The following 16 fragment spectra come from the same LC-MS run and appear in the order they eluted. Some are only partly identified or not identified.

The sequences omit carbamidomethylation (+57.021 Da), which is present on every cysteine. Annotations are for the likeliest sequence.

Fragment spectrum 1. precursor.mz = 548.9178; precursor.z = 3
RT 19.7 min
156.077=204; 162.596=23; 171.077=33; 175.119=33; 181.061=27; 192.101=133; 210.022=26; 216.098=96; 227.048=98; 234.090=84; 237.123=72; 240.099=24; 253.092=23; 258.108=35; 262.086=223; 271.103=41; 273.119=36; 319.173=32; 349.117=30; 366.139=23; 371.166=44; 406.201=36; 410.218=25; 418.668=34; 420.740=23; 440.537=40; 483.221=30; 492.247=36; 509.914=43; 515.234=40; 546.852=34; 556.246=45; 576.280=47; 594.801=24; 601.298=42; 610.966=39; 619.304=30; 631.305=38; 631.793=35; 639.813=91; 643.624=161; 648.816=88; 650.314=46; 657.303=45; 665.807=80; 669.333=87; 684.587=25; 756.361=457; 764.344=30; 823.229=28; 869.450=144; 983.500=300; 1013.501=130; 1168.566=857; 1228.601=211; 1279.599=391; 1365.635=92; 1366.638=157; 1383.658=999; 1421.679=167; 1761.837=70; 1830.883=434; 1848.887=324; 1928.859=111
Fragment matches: 156.077: y(1), 271.103: y(2), 556.246: y(4), 669.333: y(5), 756.361: y(6), 869.450: y(7), 492.247: y(8)++, 1168.566: y(10), 648.816: y(11)++, 1383.658: y(12), 515.234: y(13)+++, 262.086: b(2), 349.117: b(3), 253.092: y(2)-H2O, 576.280: y(10)-NH3++, 1279.599: y(11)-NH3, 639.813: y(11)-H2O++, 1365.635: y(12)-H2O, 1366.638: y(12)-NH3, 234.090: a(2), 216.098: internal SQ, 273.119: internal SQG
Rank 1: TCSQGQNLSLREDH (prob. 0.99)
Molecular formula: C64H105N23O26S | Explained intensity: 57% | Bond coverage: 11 of 13

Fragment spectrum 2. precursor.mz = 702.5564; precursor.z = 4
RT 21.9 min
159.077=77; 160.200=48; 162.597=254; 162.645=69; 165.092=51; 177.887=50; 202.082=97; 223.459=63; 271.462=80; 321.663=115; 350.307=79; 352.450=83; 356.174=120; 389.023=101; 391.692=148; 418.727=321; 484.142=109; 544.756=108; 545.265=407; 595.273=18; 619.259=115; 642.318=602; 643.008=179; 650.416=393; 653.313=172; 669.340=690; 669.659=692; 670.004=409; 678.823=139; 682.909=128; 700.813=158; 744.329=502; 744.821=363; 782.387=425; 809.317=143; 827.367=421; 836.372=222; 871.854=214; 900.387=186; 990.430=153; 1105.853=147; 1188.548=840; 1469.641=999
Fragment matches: 545.265: y(5), 642.318: y(6), 321.663: y(6)++, 809.317: y(7), 159.077: b(2), 1188.548: b(12), 700.813: b(14)++, 744.329: b(15)++, 836.372: b(17)++, 900.387: b(18)++, 356.174: y(7)-H3PO4++, 782.387: y(8)-H3PO4, 391.692: y(8)-H3PO4++, 1469.641: b(15)-H2O, 827.367: b(17)-H2O++
Rank 1: SAAPRPPSGHDDPDSPSQQAS[Phospho]PPESGR (prob. 0.90)
Molecular formula: C111H172N37O47P | Explained intensity: 50% | Bond coverage: 9 of 26 | Protein match: WAS/WASL-interacting protein family member 2-like (LOC113062649, A0A6P6LY70)

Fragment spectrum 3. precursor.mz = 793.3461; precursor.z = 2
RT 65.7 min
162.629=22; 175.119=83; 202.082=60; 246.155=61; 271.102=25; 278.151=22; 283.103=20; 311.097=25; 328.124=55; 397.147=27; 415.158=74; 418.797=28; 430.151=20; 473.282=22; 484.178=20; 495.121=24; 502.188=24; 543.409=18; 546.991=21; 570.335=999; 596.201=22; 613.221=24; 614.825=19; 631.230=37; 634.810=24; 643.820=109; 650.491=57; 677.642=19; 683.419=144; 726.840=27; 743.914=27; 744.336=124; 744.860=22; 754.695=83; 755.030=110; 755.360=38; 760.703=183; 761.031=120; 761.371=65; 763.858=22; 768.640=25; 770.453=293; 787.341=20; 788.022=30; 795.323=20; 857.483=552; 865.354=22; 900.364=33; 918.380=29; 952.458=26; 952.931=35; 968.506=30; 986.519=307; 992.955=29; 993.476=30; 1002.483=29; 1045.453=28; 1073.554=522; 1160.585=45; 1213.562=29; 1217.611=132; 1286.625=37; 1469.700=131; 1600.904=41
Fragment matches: 175.119: y(1), 246.155: y(2), 473.282: y(4), 570.335: y(5), 683.419: y(6), 770.453: y(7), 857.483: y(8), 986.519: y(9), 1073.554: y(10), 1160.585: y(11), 1217.611: y(12), 202.082: b(2), 968.506: y(9)-H2O, 1286.625: y(13)-H3PO4, 643.820: y(13)-H3PO4++, 271.102: b(3)-H3PO4, 328.124: b(4)-H3PO4, 415.158: b(5)-H3PO4, 495.121: b(5)-H2O, 502.188: b(6)-H3PO4, 631.230: b(7)-H3PO4, 918.380: b(10)-H3PO4
Rank 1: SNS[Phospho]GSSESSLPNLAR (prob. 0.99)
Molecular formula: C59H101N20O29P | Explained intensity: 68% | Bond coverage: 12 of 14 | Protein match: non-specific serine/threonine protein kinase (aak1b, A0A6P6KUK7)

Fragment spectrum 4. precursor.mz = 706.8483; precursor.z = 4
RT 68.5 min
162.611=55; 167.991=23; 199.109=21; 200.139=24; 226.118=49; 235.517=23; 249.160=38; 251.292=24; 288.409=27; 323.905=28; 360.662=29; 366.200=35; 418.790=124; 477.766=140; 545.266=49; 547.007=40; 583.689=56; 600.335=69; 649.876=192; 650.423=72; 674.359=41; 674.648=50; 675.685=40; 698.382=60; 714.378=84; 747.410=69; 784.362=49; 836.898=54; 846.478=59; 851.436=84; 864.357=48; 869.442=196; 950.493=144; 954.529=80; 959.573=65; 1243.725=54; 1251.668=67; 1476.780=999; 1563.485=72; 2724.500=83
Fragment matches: 600.335: y(6), 714.378: y(7), 851.436: y(8), 1251.668: y(12), 1476.780: y(14), 226.118: internal PQ
Rank 1: RKSSSSVY[Phospho]LMEPQTTVVHNPADGIK (prob. 0.60); else RKS[Phospho]SSSVYLMEPQTTVVHNPADGIK (prob. 0.05); else RKSSS[Phospho]SVYLMEPQTTVVHNPADGIK (prob. 0.05); else RKSSSS[Phospho]VYLMEPQTTVVHNPADGIK (prob. 0.05)
Protein match: calcium/calmodulin-dependent protein kinase (LOC113112733, A0A6P6QLG6)

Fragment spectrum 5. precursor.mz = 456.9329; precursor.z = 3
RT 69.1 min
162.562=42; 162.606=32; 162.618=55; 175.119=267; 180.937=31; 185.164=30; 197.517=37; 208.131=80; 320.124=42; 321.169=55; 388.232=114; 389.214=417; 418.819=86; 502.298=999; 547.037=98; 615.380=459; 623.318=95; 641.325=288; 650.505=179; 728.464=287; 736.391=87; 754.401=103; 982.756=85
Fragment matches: 175.119: y(1), 389.214: y(3), 502.298: y(4), 615.380: y(5), 728.464: y(6), 641.325: b(6), 321.169: b(6)++, 754.401: b(7), 623.318: b(6)-H2O, 736.391: b(7)-H2O
Rank 1: DKTPAQLLIVDR (prob. 0.90)
Molecular formula: C60H105N17O19 | Explained intensity: 77% | Bond coverage: 5 of 11

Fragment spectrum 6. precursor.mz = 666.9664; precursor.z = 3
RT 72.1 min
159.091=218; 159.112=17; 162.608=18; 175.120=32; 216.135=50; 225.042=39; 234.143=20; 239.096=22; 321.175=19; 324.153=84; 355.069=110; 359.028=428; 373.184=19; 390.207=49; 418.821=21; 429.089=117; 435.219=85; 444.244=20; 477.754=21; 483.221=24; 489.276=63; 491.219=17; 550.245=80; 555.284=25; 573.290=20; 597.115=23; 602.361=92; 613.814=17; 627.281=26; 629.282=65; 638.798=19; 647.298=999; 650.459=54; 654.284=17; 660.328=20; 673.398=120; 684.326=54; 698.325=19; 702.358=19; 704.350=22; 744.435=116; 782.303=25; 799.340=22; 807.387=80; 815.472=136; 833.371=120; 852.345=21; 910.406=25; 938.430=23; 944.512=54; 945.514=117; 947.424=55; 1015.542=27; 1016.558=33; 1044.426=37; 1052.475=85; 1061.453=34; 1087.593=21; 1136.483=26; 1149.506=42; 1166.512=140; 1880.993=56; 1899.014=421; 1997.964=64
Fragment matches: 234.143: y(2), 321.175: y(3), 435.219: y(4), 550.245: y(5), 647.298: y(6), 324.153: y(6)++, 833.371: y(7), 947.424: y(8), 1061.453: y(9), 216.135: b(2), 444.244: b(4), 573.290: b(5), 660.328: b(6), 807.387: b(7), 938.430: b(8), 1052.475: b(9), 1166.512: b(10), 629.282: y(6)-H2O, 1044.426: y(9)-NH3, 555.284: b(5)-H2O, 1149.506: b(10)-NH3, 159.091: immonium W
Rank 1: SKEVESFMNNWPDNSSK (prob. 0.99)
Molecular formula: C85H127N23O31S | Explained intensity: 47% | Bond coverage: 13 of 16 | Protein match: Microtubule-associated protein 1S isoform X1 (map1sb, A0A6P6JPX2)

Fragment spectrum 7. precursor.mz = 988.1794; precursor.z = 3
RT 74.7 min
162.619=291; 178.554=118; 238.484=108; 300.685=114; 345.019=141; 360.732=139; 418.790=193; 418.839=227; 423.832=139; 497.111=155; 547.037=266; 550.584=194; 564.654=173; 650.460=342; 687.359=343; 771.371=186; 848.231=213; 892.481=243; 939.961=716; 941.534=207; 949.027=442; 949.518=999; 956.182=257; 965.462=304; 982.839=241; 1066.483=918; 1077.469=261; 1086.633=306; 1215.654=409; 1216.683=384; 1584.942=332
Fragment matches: 687.359: y(6), 1066.483: y(9), 1086.633: b(10), 1215.654: b(11), 892.481: b(16)++, 949.027: b(17)++
Rank 1: KPLPDHVSIVEPKDEVLPTT[Phospho]PVSEQK (prob. 0.50); else KPLPDHVSIVEPKDEVLPT[Phospho]TPVSEQK (prob. 0.05)

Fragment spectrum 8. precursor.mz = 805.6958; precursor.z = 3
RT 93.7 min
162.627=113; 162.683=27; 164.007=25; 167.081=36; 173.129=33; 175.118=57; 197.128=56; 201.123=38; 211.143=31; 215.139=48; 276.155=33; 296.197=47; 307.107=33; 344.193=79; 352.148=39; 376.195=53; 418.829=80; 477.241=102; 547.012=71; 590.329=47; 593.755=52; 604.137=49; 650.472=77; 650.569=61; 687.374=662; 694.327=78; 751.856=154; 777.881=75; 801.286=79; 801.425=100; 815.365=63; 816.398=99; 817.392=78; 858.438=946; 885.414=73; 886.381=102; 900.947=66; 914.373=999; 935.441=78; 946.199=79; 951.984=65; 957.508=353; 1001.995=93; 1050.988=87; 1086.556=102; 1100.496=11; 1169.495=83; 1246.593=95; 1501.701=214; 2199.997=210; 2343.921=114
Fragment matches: 175.118: y(1), 376.195: y(3), 477.241: y(4), 590.329: y(5), 687.374: y(6), 344.193: y(6)++, 801.425: y(7), 858.438: y(8), 957.508: y(9), 1086.556: y(10), 1246.593: y(11), 1501.701: y(14), 801.286: b(6), 914.373: b(7), 1169.495: b(10), 694.327: y(13)-NH3++, 816.398: b(7)-H3PO4, 886.381: a(7), 197.128: internal LT-H2O, 211.143: internal LP, 215.139: internal LT
Rank 1: TRS[Phospho]FDNLPSACEVGNPLTSNR (prob. 0.65); else T[Phospho]RSFDNLPSACEVGNPLTSNR (prob. 0.35)
Protein match: phosphatidylinositol-3,5-bisphosphate 3-phosphatase (mtmr3, A0A6P6PXG7)

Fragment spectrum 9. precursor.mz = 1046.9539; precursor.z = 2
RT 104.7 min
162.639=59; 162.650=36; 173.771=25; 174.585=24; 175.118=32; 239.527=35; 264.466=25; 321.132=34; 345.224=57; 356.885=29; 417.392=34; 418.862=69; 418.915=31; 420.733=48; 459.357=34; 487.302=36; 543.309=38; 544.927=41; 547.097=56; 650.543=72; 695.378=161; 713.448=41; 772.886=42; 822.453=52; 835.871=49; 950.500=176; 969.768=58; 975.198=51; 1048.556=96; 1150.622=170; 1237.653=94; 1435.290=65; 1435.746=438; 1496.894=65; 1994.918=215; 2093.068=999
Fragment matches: 175.118: y(1), 345.224: y(3), 487.302: y(5), 822.453: y(8), 950.500: y(9), 1150.622: y(11), 1237.653: y(12), 1435.746: y(14)
Rank 1: GSDCAS[Phospho]PTSTVQTSFAAAVR (prob. 0.75); else GS[Phospho]DCASPTSTVQTSFAAAVR (prob. 0.15)

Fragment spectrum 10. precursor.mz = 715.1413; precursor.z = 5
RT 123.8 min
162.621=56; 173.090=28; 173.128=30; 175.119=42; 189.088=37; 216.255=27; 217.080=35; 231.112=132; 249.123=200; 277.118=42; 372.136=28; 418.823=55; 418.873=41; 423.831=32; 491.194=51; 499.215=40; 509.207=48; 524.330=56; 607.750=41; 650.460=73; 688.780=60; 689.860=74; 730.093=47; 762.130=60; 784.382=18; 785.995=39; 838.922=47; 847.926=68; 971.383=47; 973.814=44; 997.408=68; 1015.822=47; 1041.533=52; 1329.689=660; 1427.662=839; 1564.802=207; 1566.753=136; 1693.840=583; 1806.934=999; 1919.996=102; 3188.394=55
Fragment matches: 175.119: y(1), 524.330: y(4), 1041.533: y(8), 689.860: y(11)++, 1564.802: y(13), 1693.840: y(14), 1806.934: y(15), 1015.822: y(26)+++, 1566.753: y(27)++, 277.118: b(2), 838.922: y(14)-NH3++, 509.207: b(4)-H2O, 249.123: a(2), 189.088: internal SE-CO, 217.080: internal SE
Rank 1: EFYSEADASHCINQILESVSHIHQHDIVHR (prob. 0.90)
Molecular formula: C154H231N47O50S | Explained intensity: 49% | Bond coverage: 10 of 29 | Protein match: calcium/calmodulin-dependent protein kinase (LOC113112733, A0A6P6QPR7)

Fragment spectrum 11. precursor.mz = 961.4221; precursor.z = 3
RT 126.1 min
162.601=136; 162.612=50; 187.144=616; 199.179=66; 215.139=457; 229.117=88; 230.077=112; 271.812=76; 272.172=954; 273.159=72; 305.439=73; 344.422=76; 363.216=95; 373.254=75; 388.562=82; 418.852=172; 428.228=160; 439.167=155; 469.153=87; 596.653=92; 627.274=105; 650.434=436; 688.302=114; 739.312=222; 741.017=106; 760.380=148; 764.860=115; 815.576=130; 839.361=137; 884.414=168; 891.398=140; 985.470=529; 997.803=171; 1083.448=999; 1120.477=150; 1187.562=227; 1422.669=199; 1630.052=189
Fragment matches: 272.172: y(2), 439.167: y(3), 739.312: y(6), 1083.448: y(9), 215.139: b(2), 428.228: y(4)-H3PO4, 884.414: y(8)-H3PO4, 985.470: y(9)-H3PO4, 839.361: y(15)-H2O++, 760.380: b(7)-H2O, 187.144: a(2), 229.117: internal VE, 230.077: internal DN
Rank 1: TIVEATYMYDNVADNVTNENVSS[Phospho]PR (prob. 0.85)
Molecular formula: C118H185N32O48PS | Explained intensity: 59% | Bond coverage: 5 of 24 | Protein match: Rho GTPase-activating protein 35 (LOC113058590, A0A6P6LG05)

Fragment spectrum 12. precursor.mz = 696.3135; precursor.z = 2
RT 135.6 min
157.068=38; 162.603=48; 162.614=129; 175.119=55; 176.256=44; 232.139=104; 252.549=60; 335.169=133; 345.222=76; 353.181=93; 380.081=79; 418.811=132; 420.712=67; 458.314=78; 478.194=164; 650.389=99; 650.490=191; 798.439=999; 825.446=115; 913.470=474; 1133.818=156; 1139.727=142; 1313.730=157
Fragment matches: 175.119: y(1), 232.139: y(2), 345.222: y(3), 458.314: y(4), 798.439: y(7), 913.470: y(8), 380.081: b(3)
Rank 1: [Gln->pyro-Glu]-QT[Phospho]SVDPNELLGR (prob. 0.55); else [Gln->pyro-Glu]-QTS[Phospho]VDPNELLGR (prob. 0.45)

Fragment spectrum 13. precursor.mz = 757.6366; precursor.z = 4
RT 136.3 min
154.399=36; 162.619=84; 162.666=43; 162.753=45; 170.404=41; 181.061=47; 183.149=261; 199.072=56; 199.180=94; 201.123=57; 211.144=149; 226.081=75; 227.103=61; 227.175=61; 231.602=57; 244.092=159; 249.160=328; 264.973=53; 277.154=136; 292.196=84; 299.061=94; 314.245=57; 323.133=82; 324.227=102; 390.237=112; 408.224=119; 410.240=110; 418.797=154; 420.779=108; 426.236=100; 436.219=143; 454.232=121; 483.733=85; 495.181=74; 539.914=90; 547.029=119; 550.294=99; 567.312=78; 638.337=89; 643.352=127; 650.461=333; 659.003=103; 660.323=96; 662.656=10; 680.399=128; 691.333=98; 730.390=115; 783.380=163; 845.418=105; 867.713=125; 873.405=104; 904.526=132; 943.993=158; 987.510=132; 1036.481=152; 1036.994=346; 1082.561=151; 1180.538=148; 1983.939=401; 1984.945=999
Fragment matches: 1180.538: y(10), 1984.945: y(18), 1036.481: y(19)++, 691.333: y(19)+++, 783.380: y(21)+++, 244.092: b(2), 454.232: b(4), 567.312: b(5), 680.399: b(6), 410.240: y(4)-H3PO4, 1082.561: y(10)-H3PO4, 943.993: y(18)-H3PO4++, 987.510: y(19)-H3PO4++, 226.081: b(2)-H2O, 323.133: b(3)-H2O, 436.219: b(4)-H2O, 426.236: a(4), 324.227: internal PII, 390.237: internal ILY
Rank 1: ENPIILYLSPTVEGIHAPNKFDAPS[Phospho]PK (prob. 0.90)
Molecular formula: C136H212N33O43P | Explained intensity: 40% | Bond coverage: 7 of 26 | Protein match: Matrin-3-like (LOC113094233, A0A6P6P433)

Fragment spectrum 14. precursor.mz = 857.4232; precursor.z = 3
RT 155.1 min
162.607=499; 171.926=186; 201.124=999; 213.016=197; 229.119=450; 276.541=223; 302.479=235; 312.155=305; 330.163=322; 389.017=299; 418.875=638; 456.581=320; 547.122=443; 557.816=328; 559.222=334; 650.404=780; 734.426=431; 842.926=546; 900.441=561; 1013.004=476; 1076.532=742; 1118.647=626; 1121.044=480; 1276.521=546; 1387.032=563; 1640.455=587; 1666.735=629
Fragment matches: 734.426: y(6), 842.926: y(13)++, 900.441: y(14)++, 1121.044: y(18)++, 229.119: b(2), 330.163: b(3), 1076.532: y(17)-H2O++, 312.155: b(3)-H2O, 201.124: a(2)
Rank 1: DLTAEQLDDILKY[Phospho]HTEIVFAR (prob. 0.90)
Molecular formula: C112H177N28O39P | Explained intensity: 38% | Bond coverage: 5 of 20 | Protein match: Sodium/potassium-transporting ATPase subunit alpha (atp1a1b, A0A6P6KQ07)

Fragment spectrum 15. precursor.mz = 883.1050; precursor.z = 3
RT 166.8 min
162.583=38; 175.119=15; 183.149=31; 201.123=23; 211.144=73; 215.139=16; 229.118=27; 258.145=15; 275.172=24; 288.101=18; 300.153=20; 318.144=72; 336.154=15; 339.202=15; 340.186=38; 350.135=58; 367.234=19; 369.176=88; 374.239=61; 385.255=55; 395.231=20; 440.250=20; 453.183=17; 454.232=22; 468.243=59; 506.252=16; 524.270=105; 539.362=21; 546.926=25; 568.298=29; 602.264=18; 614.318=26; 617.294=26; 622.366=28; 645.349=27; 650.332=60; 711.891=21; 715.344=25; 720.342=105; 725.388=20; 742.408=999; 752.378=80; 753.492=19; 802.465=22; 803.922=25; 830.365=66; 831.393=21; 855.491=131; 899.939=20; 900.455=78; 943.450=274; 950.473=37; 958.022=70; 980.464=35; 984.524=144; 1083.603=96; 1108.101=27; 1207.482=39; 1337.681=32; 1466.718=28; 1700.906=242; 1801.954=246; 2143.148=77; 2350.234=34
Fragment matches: 275.172: y(2), 374.239: y(3), 645.349: y(6), 742.408: y(7), 855.491: y(8), 984.524: y(9), 1083.603: y(10), 711.891: y(13)++, 803.922: y(15)++, 258.145: y(2)-NH3, 725.388: y(7)-NH3, 288.101: b(3)-H2O, 715.344: b(8)-H3PO4, 830.365: b(9)-H3PO4, 943.450: b(10)-H3PO4, 1207.482: b(12)-H2O, 1337.681: b(14)-H3PO4, 1466.718: b(15)-H3PO4, 183.149: internal IP-CO, 201.123: internal DI-CO, 211.144: internal IP, 229.118: internal DI, 340.186: internal PLE, 367.234: internal LPGV, 369.176: internal PGVD, 395.231: internal IPSP, 468.243: internal PGVDV, 524.270: internal PSPLE, 568.298: internal PLEVE
Rank 1: SSMAGLS[Phospho]VDIPSPLEVELPGVDVQK (prob. 0.40); else S[Phospho]SMAGLSVDIPSPLEVELPGVDVQK (prob. 0.25); else SSMAGLSVDIPS[Phospho]PLEVELPGVDVQK (prob. 0.20); else SS[Phospho]MAGLSVDIPSPLEVELPGVDVQK (prob. 0.15)
Protein match: Caskin-1 (LOC113044552, A0A6P6JL15)

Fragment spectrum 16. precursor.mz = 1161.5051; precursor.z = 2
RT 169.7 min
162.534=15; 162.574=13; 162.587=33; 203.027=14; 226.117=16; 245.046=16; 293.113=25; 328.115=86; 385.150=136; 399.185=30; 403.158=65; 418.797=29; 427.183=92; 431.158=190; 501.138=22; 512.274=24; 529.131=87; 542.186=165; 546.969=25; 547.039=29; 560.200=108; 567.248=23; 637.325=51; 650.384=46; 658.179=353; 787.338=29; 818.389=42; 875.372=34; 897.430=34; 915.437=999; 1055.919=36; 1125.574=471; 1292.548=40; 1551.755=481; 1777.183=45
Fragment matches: 818.389: y(7), 915.437: y(8), 1125.574: y(10), 1551.755: y(14), 897.430: y(16)++, 529.131: b(4), 658.179: b(5), 431.158: b(4)-H3PO4, 560.200: b(5)-H3PO4, 501.138: a(4), 293.113: internal YE, 328.115: internal PDD, 427.183: internal PDDV
Rank 1: [Gln->pyro-Glu]-QS[Phospho]SYEIPDDVPLPPGWEMAK (prob. 0.55); else [Gln->pyro-Glu]-QSS[Phospho]YEIPDDVPLPPGWEMAK (prob. 0.35)

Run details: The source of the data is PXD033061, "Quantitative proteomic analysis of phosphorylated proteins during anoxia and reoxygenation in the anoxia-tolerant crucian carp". Taxonomy: Carassius carassius. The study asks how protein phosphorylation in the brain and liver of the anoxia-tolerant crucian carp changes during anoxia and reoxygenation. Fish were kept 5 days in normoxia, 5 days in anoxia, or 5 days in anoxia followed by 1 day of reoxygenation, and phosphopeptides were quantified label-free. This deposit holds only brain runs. Proteolysis: trypsin. Spectra were acquired on Q Exactive.